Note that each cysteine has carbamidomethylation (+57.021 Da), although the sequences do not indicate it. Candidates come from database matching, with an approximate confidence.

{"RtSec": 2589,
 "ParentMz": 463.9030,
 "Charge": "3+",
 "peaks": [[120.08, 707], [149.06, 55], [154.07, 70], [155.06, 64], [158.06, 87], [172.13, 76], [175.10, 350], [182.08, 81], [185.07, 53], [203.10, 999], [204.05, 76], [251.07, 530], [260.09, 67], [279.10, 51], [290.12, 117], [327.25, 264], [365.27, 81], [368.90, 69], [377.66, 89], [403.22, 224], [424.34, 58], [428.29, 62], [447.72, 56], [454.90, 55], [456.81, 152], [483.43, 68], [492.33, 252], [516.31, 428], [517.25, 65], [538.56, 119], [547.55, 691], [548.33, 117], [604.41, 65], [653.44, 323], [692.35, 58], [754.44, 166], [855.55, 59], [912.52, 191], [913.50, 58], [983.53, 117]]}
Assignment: FMQAGTTHLIDR
How sure: secure
Modifications: none
Formula: C60H96N18O18S
Precursor error: +0.1 ppm
Matched intensity: 60%
Backbone bonds with an ion: 10 of 11
Protein: Elongation factor 4 (lepA, A0A7Y7QSE3)
Position in protein: 229-240
Measured neutral mass: 1388.687 Da
Order not fixed by the main ion series: F1-M2
Marked peaks: 120.08 is imm(F), 251.07 is a(2), 516.31 is y(4), 175.10 is y(1), 653.44 is y(5), 327.25 is y(5) 2+, 492.33 is y(9) 2+, 403.22 is y(3), 912.52 is y(8), 754.44 is y(6), 456.81 is y(8) 2+, 290.12 is y(2), 983.53 is y(9), 377.66 is y(6) 2+, 158.06 is y(1)-NH3, 483.43 is y(9)-H2O 2+, 428.29 is y(7) 2+, 855.55 is y(7), 913.50 is y(8) isotope, 447.72 is y(8)-H2O 2+, 279.10 is b(2)

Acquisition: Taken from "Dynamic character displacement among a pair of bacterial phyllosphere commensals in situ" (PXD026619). Species in the dataset: Rhizobium sp. Leaf68 and Sphingomonas sp. Leaf257. Digested with trypsin. The fragmentation method was HCD, and the measurements were made on Orbitrap Fusion. The fragment scans are low resolution (about ±0.5 m/z).